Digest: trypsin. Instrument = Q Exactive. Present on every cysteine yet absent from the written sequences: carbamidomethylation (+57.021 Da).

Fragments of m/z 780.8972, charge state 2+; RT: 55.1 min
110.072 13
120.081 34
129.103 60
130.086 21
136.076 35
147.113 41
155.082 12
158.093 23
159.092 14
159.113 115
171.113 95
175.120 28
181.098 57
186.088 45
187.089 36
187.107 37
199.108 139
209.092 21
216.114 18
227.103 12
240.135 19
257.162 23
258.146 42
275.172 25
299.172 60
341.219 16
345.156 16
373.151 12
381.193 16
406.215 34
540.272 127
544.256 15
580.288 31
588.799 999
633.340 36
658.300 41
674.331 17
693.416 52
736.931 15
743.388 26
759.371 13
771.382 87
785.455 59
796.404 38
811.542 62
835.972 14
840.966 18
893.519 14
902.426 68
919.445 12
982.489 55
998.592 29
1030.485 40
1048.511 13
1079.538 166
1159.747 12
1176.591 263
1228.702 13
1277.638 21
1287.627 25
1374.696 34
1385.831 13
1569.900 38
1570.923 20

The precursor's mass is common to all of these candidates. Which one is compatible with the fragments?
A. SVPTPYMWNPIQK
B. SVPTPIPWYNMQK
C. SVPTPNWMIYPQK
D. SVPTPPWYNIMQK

SVPTPPWYNIMQK, choice D.

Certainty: 99%
Fragment assignments: y1-H2O 129.103, y1-NH3 130.086, imm Y 136.076, y1 147.113, imm W 159.092, a2 159.113, int PT-CO 171.113, int PT-H2O 181.098, b2 187.107, int PT 199.108, y2-H2O 257.162, y2-NH3 258.146, y2 275.172, int PPW 381.193, y3 406.215, y8²⁺ 540.272, int PPWY 544.256, y9-NH3²⁺ 580.288, y9²⁺ 588.799, y5 633.340, int PPWYN 658.300, int PWYNI 674.331, int PPWYNI 771.382, y6 796.404, y7 982.489, y8 1079.538, y9 1176.591, y10 1277.638, y11 1374.696